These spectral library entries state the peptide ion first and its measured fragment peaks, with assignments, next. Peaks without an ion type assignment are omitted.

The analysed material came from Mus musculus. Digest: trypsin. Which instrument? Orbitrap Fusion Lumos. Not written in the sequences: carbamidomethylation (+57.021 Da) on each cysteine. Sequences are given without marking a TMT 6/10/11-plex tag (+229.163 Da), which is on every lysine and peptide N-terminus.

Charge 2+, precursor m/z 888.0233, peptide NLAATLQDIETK
230.171 (1.00) tag ion, 316.219 (0.06) a1, 344.214 (0.29) b1, 376.277 (0.22) y1, 429.303 (0.10) a2, 457.299 (0.18) b2, 477.325 (0.11) y2, 528.336 (0.18) b3,
599.373 (0.34) b4, 700.421 (0.09) b5, 719.452 (0.07) y4
How sure: 0.99

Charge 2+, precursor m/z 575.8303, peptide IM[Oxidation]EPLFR
120.081 (0.30) F immonium, 158.093 (0.09) y1-NH3, 175.119 (0.47) y1, 230.171 (0.84) tag ion, 305.162 (0.14) y2-NH3, 315.260 (0.54) a1, 343.255 (0.18) b1, 358.213 (0.05) int(PLF),
426.292 (0.07) b2-CH4SO, 515.299 (0.10) y4-NH3, 532.326 (0.41) y4, 543.831 (1.00) precursor-CH4SO++, 555.335 (0.37) b3-CH4SO, 619.334 (0.10) b3, 652.388 (0.08) b4-CH4SO, 744.406 (0.19) y6-CH4SO,
765.473 (0.17) b5-CH4SO
How sure: 0.99

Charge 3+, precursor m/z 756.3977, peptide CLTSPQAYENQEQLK
136.076 (0.54) Y immonium, 226.119 (0.34) int(PQ), 230.171 (0.63) tag ion, 243.109 (0.09) int(NQ), 297.156 (0.10) int(PQA), 362.207 (0.07) a1, 376.277 (0.94) y1, 390.202 (0.27) b1,
475.291 (0.06) a2, 489.361 (0.49) y2, 503.286 (0.22) b2, 586.324 (0.09) b3-H2O, 600.393 (0.13) y3-NH3, 604.334 (0.47) b3, 617.419 (0.35) y3, 663.371 (0.12) a4,
673.355 (0.38) b4-H2O, 691.366 (1.00) b4, 728.452 (0.08) y4-H2O, 746.463 (0.26) y4, 857.496 (0.08) y5-NH3, 874.521 (0.07) y5, 888.482 (0.16) a6, 916.477 (0.41) b6,
959.519 (0.08) a7, 987.514 (0.32) b7
How sure: 0.99

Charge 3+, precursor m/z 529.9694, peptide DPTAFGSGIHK
120.081 (0.56) F immonium, 230.171 (0.73) tag ion, 257.171 (0.73) y2++, 342.224 (0.05) y4++, 345.198 (0.43) b1, 376.276 (1.00) y1, 495.325 (0.05) y2-H2O, 513.335 (0.76) y2,
515.303 (0.06) a3, 525.288 (0.12) b3-H2O, 543.298 (0.23) b3, 586.341 (0.17) a4, 596.325 (0.06) b4-H2O, 614.335 (0.71) b4, 626.419 (0.06) y3, 683.441 (0.09) y4,
733.409 (0.07) a5, 761.404 (0.15) b5, 770.471 (0.06) y5, 818.426 (0.15) b6, 827.494 (0.11) y6, 877.463 (0.06) a7, 905.456 (0.11) b7, 944.467 (0.08) b8-H2O,
962.479 (0.33) b8, 974.563 (0.05) y7
How sure: 0.99

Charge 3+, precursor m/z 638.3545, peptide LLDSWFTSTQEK
120.081 (1.00) F immonium, 159.092 (0.53) W immonium, 230.171 (0.57) tag ion, 249.124 (0.05) int(FT), 308.187 (0.07) y3-H2O++, 315.260 (0.06) a1, 343.255 (0.21) b1, 376.277 (0.57) y1,
456.339 (0.11) b2, 487.309 (0.10) y2-H2O, 505.320 (0.48) y2, 571.366 (0.64) b3, 616.352 (0.19) y3-NH3, 630.405 (0.06) a4, 633.378 (0.25) y3, 640.387 (0.16) b4-H2O,
658.398 (0.80) b4, 734.426 (0.15) y4, 816.483 (0.38) a5, 821.458 (0.15) y5, 826.467 (0.14) b5-H2O, 844.477 (0.52) b5, 922.505 (0.08) y6, 963.550 (0.06) a6,
991.544 (0.10) b6, 1074.583 (0.04) b7-H2O
How sure: 0.99